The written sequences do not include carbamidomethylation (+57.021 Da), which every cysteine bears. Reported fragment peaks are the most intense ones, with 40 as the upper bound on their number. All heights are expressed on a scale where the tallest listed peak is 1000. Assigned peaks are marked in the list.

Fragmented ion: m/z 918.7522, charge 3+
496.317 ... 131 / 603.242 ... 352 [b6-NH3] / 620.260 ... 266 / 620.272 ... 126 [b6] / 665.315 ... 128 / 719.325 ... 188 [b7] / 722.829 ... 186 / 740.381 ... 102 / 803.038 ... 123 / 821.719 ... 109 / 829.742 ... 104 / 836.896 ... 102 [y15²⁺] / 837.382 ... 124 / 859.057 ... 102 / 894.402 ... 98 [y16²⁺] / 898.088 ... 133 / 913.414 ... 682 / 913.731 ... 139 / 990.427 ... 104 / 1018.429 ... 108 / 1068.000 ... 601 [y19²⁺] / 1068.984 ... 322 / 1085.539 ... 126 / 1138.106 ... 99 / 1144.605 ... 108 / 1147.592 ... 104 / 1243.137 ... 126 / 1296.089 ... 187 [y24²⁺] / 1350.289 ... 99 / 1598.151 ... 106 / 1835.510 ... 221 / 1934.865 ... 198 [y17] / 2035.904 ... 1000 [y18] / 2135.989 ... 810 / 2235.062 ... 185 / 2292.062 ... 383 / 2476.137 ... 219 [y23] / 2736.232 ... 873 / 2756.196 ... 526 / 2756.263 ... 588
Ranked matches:
1) YDANGVVTFDTQDTGFVHSSYGM(ox)VK 90%
PTMs: oxidation on M23
Molecular formula: C121H176N30O42S
Theoretical neutral mass: 2753.2279 Da
Mass error: +2.5 ppm
Explained intensity: 30%
Cleavages seen: 7 of 24
Precursor neutral mass: 2753.235 Da

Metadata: In terms of species, the sample is from Chryseobacterium nematophagum. Conditions of this sample: material: culture supernatant (secreted proteins); genotype: wild type; time: overnight culture; extract: TCA precipitation. Enzymatic digestion was performed using trypsin. MS instrument: timsTOF HT.